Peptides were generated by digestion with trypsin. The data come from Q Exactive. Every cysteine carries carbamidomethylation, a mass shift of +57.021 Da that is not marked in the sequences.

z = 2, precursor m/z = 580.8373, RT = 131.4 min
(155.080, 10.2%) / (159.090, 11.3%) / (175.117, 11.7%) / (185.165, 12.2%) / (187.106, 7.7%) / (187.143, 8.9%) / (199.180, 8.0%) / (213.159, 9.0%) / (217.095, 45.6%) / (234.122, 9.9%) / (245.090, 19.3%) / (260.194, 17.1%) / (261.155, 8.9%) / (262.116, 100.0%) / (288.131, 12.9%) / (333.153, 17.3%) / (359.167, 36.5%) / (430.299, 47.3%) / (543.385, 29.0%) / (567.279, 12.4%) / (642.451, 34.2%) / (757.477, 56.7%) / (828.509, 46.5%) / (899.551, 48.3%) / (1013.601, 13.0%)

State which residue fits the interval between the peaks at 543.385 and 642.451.
The gap equals 99.066 and corresponds to valine (V), which has a residue mass of 99.068.

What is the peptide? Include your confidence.
FNAADVVALIK, confident, 99%

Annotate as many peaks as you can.
y2+ 260.194, y5+ 543.385, y6+ 642.451, y7+ 757.477, y8+ 828.509, y9+ 899.551, y10+ 1013.601, b2+ 262.116, b3+ 333.153, b2-NH3+ 245.090, a2+ 234.122

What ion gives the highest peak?
m/z 262.116 = b2+; the first 2 residues (FN), charge 1+.

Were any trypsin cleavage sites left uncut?
Missed cleavages: none.

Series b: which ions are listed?
b2 and b3.

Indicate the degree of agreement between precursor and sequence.
Calculation gives m/z 580.8373, hence an error of -0.1 ppm.